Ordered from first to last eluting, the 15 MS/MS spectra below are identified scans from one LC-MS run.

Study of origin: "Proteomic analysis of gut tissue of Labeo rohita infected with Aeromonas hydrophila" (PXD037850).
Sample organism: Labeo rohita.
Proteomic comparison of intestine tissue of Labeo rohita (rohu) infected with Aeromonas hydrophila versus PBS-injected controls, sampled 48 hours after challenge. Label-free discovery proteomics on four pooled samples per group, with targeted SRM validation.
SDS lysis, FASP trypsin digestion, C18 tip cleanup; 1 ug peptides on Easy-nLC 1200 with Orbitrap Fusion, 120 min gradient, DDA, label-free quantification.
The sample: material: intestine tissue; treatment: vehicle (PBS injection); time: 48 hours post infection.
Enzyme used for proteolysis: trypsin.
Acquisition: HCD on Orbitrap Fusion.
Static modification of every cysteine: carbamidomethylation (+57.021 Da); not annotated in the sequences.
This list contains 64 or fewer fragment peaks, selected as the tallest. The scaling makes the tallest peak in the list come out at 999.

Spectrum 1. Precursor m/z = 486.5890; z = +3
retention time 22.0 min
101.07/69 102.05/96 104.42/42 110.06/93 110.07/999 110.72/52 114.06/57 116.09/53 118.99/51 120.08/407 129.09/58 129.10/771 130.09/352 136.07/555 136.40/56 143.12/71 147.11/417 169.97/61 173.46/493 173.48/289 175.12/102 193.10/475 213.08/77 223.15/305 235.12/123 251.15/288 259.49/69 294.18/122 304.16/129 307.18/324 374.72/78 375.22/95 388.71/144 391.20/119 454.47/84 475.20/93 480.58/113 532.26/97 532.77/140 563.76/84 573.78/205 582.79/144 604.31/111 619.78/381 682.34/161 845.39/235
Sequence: HLKPHYESATFK, confident, 98%
Fragment ions:
ion	m/z
E immonium	102.05
H immonium	110.07
F immonium	120.08
y1-H2O	129.10
y1-NH3	130.09
Y immonium	136.07
y1	147.11
a2	223.15
internal PH	235.12
b2	251.15
y2	294.18
b5(2+)	307.18
b6(2+)	388.71
p-H2O(3+)	480.58
b9(2+)	532.26
b10-H2O(2+)	573.78
b10(2+)	582.79
y10(2+)	604.31
y6	682.34
y7	845.39

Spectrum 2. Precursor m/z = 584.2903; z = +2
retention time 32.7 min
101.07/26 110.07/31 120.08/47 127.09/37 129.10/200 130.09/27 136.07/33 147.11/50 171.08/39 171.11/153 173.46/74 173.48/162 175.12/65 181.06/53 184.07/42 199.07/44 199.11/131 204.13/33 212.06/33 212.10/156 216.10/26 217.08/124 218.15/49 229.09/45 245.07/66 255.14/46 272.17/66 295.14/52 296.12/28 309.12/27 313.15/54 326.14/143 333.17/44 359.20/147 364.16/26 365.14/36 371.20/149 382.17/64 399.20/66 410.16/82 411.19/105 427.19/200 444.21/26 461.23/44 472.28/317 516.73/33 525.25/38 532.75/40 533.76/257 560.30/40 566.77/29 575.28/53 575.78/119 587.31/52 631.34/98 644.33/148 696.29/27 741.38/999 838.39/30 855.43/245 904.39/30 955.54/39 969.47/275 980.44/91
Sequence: TPNNPGDISPR, confident, 99%
Fragment ions:
ion	m/z
a2	171.11
y1	175.12
b2	199.11
internal PN	212.10
internal NN	229.09
y2-NH3	255.14
y2	272.17
b3-H2O	295.14
b3-NH3	296.12
b3	313.15
internal PNN	326.14
y3	359.20
y7(2+)	371.20
a4	399.20
b4-NH3	410.16
b4	427.19
y4	472.28
y10-NH3(2+)	525.25
y10(2+)	533.76
p-H2O(2+)	575.28
p-NH3(2+)	575.78
y5	587.31
y6	644.33
b7	696.29
y7	741.38
y8	855.43
y9	969.47
Probably mixed in: DESTKVDESQAVQDAK [z=3] - y1 147.11, y2 218.15, b2 245.07, y3 333.17, y4 461.23, y5 560.30, y6 631.34

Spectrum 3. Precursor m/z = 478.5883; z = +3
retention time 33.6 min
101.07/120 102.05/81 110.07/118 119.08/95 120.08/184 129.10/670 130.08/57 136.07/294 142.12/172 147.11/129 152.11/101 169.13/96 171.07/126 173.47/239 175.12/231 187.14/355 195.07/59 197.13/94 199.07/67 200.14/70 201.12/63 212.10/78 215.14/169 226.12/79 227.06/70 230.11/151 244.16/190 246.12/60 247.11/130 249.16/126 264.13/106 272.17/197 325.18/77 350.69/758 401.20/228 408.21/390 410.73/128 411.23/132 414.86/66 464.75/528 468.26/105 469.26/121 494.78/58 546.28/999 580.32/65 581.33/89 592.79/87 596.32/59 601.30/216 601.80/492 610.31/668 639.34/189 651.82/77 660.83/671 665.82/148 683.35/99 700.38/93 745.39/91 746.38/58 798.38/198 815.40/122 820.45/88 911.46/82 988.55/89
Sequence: LTQYIDSQGRPR, confident, 99%
Fragment ions:
ion	m/z
Q immonium	101.07
Y immonium	136.07
y1	175.12
a2	187.14
b2-H2O	197.13
internal TQ-H2O	212.10
b2	215.14
internal TQ	230.11
y2	272.17
b3-H2O	325.18
y6(2+)	350.69
y7(2+)	408.21
y8(2+)	464.75
y4-NH3	468.26
y9(2+)	546.28
y5-NH3	596.32
y10-H2O(2+)	601.30
y10-NH3(2+)	601.80
y10(2+)	610.31
y11-H2O(2+)	651.82
y11(2+)	660.83
y6-NH3	683.35
y6	700.38
y7-NH3	798.38
y7	815.40
y8-NH3	911.46

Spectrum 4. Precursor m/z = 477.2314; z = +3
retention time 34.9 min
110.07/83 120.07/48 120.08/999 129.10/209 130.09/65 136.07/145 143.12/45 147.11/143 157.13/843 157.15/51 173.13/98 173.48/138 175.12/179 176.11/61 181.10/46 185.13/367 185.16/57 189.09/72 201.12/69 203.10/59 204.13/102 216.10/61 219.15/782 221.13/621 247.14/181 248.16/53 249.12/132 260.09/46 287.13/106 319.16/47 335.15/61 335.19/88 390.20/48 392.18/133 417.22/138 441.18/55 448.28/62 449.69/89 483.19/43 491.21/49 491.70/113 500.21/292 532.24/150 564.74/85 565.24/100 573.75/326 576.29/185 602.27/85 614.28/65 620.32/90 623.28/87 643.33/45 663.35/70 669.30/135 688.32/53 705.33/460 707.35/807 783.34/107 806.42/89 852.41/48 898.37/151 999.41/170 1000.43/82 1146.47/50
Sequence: ALVFTDNHDNQR, confident, 99%
Fragment ions:
ion	m/z
H immonium	110.07
F immonium	120.08
a2	157.13
y1	175.12
b2	185.13
internal VF-CO	219.15
internal FT-CO	221.13
internal VF	247.14
internal FT	249.12
y5(2+)	335.15
y6(2+)	392.18
y3	417.22
y7-NH3(2+)	441.18
y7(2+)	449.69
y8-H2O(2+)	491.21
y8-NH3(2+)	491.70
y8(2+)	500.21
y4	532.24
y9-H2O(2+)	564.74
y9-NH3(2+)	565.24
y9(2+)	573.75
y10-H2O(2+)	614.28
y10(2+)	623.28
y5	669.30
y6	783.34
y7	898.37
y8	999.41

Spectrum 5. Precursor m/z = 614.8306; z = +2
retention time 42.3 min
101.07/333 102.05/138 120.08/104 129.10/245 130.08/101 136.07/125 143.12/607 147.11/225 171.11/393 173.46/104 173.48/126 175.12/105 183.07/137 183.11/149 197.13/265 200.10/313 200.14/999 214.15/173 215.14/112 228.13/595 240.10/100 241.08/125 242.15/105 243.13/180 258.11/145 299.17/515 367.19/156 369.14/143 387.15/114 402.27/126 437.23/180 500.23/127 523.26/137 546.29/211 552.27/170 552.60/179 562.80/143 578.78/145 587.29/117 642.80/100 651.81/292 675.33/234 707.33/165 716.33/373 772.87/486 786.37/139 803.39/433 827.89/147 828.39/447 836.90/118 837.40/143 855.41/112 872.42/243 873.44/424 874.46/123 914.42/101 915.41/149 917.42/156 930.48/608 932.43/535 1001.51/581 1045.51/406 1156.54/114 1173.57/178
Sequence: NLAGPSTADAAIK, fairly confident, 90%
Fragment ions:
ion	m/z
y1-H2O	129.10
y1-NH3	130.08
y1	147.11
a2	200.14
b2	228.13
internal LAG	242.15
internal ADA	258.11
b3	299.17
y4	402.27
y9(2+)	437.23
y10	930.48
y11	1001.51

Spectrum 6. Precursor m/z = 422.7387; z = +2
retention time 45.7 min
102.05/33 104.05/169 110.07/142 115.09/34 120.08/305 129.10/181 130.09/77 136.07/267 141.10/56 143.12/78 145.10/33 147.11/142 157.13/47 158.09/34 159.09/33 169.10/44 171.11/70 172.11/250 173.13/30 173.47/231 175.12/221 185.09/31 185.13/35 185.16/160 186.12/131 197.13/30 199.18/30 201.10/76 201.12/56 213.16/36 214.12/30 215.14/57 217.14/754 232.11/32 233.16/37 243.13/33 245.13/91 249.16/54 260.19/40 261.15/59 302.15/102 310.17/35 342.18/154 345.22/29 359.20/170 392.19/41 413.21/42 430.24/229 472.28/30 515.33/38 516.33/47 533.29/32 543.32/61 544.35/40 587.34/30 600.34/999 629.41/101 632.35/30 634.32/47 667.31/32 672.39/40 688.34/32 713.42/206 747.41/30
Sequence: MLGLAPSR, confident, 99%
Fragment ions:
ion	m/z
M immonium	104.05
internal AP-CO	141.10
internal LG-CO	143.12
internal LA-CO	157.13
y1-NH3	158.09
internal AP	169.10
internal LG	171.11
y1	175.12
internal PS	185.09
internal LA	185.13
a2	217.14
b2	245.13
b3	302.15
y3-NH3	342.18
y3	359.20
y4-NH3	413.21
y4	430.24
y5	543.32
y6	600.34
y7	713.42

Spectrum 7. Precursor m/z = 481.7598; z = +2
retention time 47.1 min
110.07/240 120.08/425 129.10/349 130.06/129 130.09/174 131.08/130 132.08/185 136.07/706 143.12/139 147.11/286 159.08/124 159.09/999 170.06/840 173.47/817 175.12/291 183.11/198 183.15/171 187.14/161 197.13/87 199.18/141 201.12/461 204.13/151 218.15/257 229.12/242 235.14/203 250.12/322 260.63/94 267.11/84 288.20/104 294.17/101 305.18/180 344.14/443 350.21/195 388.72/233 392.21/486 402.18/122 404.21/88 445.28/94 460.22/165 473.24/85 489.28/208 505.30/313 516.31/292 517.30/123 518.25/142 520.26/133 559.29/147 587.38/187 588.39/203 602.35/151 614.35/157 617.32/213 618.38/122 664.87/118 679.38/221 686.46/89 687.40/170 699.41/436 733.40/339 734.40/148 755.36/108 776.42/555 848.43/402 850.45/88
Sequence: WPYAQVAK, confident, 99%
Fragment ions:
ion	m/z
y1-H2O	129.10
y1-NH3	130.09
Y immonium	136.07
y1	147.11
W immonium	159.09
y2-NH3	201.12
y2	218.15
y7(2+)	388.72
y4	445.28
internal PYAQ	460.22
p-NH3(2+)	473.24
y5	516.31
internal PYAQV	559.29
y6	679.38
y7	776.42
Probably mixed in: LDDLISTGK [z=2] - y2 204.13, b2 229.12, y3 305.18, b3 344.14, y4 392.21, y5 505.30, y6 618.38, y7 733.40, y8 848.43

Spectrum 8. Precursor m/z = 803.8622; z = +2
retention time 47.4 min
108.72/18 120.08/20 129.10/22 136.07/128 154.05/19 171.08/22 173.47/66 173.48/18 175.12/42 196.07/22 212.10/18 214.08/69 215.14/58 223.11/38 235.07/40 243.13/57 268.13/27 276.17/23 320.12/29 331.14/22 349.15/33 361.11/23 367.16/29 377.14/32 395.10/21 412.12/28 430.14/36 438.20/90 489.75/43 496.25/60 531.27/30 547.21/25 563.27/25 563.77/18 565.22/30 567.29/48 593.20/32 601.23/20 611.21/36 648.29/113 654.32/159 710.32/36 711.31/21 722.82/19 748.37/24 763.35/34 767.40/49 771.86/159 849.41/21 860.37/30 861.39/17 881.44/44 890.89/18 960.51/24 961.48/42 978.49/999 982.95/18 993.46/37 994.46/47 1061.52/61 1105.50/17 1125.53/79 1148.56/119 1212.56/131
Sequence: GSSYSM(ox)PNLSAGYTR, confident, 99%
Fragment ions:
ion	m/z
Y immonium	136.07
y1	175.12
internal PN	212.10
b3-H2O	214.08
internal SM(ox)	235.07
y2	276.17
b4-H2O	377.14
y9(2+)	489.75
y4	496.25
y10-CH4SO(2+)	531.27
y10(2+)	563.27
y5	567.29
b6-H2O	611.21
y6	654.32
y13-H2O(2+)	722.82
y7	767.40
p-CH4SO(2+)	771.86
y8	881.44
y9-NH3	961.48
y9	978.49
y10-CH4SO	1061.52
y10	1125.53
y11-CH4SO	1148.56
y11	1212.56

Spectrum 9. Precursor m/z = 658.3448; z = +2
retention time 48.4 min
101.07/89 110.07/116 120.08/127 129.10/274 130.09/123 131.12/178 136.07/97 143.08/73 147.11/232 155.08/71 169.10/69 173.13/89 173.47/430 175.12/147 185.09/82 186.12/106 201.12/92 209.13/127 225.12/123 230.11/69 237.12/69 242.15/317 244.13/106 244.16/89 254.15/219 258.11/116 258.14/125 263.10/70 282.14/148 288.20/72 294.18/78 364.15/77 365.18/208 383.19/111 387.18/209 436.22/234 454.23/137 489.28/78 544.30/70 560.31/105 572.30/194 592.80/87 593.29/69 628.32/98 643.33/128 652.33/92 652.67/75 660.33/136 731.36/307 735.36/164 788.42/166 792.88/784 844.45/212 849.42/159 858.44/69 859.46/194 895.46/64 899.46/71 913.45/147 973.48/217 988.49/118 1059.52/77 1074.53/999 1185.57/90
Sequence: IQTELANEELR, confident, 99%
Fragment ions:
ion	m/z
Q immonium	101.07
y1	175.12
b2-NH3	225.12
b2	242.15
y2	288.20
b4-H2O	454.23
y10-H2O(2+)	592.80
y10-NH3(2+)	593.29
y5	660.33
y6	731.36
y7	844.45
y8	973.48
y9	1074.53
y10-NH3	1185.57

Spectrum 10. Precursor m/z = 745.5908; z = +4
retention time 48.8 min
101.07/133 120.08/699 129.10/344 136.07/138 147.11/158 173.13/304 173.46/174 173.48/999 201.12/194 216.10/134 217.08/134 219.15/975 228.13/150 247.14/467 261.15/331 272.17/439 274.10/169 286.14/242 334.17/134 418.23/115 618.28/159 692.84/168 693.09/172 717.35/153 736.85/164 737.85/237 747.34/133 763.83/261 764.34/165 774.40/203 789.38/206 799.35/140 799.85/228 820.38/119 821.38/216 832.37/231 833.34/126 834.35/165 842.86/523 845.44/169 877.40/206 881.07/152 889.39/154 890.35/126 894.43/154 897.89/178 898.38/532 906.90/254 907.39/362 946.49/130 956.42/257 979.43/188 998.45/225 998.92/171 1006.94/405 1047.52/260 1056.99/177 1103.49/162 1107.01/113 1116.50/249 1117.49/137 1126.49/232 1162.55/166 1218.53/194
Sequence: VFSSDGSSTVTVQSAGDTHHFDVNQDNK, confident, 99%
Fragment ions:
ion	m/z
Q immonium	101.07
F immonium	120.08
y1-H2O	129.10
y1	147.11
internal TV-CO	173.13
internal TV	201.12
internal QS	216.10
internal DT	217.08
a2	219.15
internal VQ	228.13
b2	247.14
y2	261.15
internal GDT	274.10
b3	334.17
y5	618.28
y6	717.35
y13(2+)	763.83
y14(2+)	799.35
y14(2+)+i	799.85
y7	832.37
y15-NH3(2+)	834.35
y15(2+)	842.86
y16-H2O(2+)	897.89
y16-NH3(2+)	898.38
y16(2+)	906.90
y17(2+)	956.42
y8	979.43
y18-NH3(2+)	998.45
y18(2+)	1006.94
y20(2+)	1107.01
y9	1116.50

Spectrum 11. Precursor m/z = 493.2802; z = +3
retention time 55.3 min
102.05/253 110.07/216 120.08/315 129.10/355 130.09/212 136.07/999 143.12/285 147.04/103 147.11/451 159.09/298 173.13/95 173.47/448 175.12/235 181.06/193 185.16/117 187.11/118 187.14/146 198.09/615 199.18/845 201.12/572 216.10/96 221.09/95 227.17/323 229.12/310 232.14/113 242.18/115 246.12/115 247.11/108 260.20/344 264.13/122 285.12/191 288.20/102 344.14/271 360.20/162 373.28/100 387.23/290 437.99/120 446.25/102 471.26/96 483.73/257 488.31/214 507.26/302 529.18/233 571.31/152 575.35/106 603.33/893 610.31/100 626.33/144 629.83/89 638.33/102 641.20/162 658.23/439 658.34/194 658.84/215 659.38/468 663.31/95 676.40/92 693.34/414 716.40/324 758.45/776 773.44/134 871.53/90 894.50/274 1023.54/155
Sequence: IIDLETYNQLKK, fairly confident, 90%
Fragment ions:
ion	m/z
E immonium	102.05
y1-H2O	129.10
y1-NH3	130.09
Y immonium	136.07
y1	147.11
a2	199.18
b2	227.17
y10(2+)	626.33
y7	894.50
y8	1023.54

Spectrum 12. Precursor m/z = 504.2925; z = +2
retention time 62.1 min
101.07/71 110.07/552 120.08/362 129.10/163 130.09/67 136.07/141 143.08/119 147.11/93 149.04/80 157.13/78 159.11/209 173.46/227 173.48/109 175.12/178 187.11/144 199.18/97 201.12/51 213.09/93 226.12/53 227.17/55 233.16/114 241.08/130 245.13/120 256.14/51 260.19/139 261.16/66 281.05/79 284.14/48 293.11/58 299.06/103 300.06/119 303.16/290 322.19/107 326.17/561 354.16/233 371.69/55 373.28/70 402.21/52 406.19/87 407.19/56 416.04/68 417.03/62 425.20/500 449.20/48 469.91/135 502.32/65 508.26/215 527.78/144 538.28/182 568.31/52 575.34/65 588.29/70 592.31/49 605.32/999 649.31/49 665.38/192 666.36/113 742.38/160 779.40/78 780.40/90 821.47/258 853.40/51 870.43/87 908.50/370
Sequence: VSGVYELLK, confident, 99%
Fragment ions:
ion	m/z
y1-H2O	129.10
y1-NH3	130.09
Y immonium	136.07
y1	147.11
a2	159.11
b2	187.11
b3-H2O	226.12
y2	260.19
y3	373.28
y4	502.32
y5	665.38
y7	821.47
y8	908.50

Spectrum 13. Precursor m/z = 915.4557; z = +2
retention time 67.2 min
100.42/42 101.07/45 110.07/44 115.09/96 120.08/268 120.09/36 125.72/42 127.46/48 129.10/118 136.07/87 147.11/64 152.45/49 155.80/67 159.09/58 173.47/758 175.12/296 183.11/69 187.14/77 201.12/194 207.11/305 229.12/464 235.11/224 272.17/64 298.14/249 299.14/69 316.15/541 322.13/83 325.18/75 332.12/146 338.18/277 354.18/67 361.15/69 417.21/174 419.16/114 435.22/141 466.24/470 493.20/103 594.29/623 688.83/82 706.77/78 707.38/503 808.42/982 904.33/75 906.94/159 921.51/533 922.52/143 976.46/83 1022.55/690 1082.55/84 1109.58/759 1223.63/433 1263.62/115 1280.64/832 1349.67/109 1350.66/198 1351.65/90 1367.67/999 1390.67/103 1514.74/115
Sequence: LDSFSGNSTLTLQQYR, confident, 99%
Fragment ions:
ion	m/z
Q immonium	101.07
F immonium	120.08
Y immonium	136.07
y1	175.12
a2	201.12
internal SF-CO	207.11
b2	229.12
internal SF	235.11
b3-H2O	298.14
b3	316.15
internal SFS	322.13
y2	338.18
y3	466.24
y4	594.29
y5	707.38
y6	808.42
p-NH3(2+)	906.94
y7	921.51
y8	1022.55
y9	1109.58
y10	1223.63
y11-NH3	1263.62
y11	1280.64
y12-H2O	1349.67
y12-NH3	1350.66
y12	1367.67
y13	1514.74

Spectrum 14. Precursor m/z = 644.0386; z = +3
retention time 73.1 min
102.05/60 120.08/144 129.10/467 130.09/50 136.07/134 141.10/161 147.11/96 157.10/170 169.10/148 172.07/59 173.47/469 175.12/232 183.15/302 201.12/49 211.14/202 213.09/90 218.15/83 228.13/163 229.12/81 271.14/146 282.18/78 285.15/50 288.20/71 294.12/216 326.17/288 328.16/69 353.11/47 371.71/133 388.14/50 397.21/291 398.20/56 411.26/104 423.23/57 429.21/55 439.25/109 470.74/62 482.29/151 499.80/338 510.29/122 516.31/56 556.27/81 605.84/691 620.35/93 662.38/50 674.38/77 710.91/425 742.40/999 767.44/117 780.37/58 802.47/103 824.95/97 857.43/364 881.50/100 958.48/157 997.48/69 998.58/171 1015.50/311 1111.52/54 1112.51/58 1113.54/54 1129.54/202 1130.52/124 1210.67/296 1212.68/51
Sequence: APLDIPIPDPVKEELKR, confident, 99%
Fragment ions:
ion	m/z
E immonium	102.05
a2	141.10
b2	169.10
y1	175.12
b3	282.18
internal PLD	326.17
b4	397.21
internal PLDI	439.25
a5	482.29
y8(2+)	499.80
b5	510.29
y10(2+)	605.84
b12-NH3(2+)	620.35
y11(2+)	662.38
y5	674.38
y12(2+)	710.91
y13(2+)	767.44
y6	802.47
y14(2+)	824.95
y15(2+)	881.50
y8	998.58
y10	1210.67

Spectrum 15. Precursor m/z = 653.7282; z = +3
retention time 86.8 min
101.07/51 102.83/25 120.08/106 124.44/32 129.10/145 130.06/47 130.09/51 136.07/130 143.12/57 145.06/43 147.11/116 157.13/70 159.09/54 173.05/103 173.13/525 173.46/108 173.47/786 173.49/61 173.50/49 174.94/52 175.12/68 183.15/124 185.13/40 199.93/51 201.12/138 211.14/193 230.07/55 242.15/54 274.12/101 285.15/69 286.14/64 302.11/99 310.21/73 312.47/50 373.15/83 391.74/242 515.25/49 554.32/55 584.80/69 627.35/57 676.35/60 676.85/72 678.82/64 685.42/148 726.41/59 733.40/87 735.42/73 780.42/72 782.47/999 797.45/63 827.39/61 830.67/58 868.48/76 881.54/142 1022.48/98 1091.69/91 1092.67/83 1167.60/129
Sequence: AVNQSLLAAPLVPPQLTVK, fairly confident, 90%
Fragment ions:
ion	m/z
Q immonium	101.07
y1-H2O	129.10
y1-NH3	130.09
a2	143.12
y1	147.11
b3	285.15
internal PLV	310.21
y7(2+)	391.74
y6	685.42
b7	726.41
b8-NH3	780.42
y7	782.47
b8	797.45
b9	868.48
y8	881.54
y10	1091.69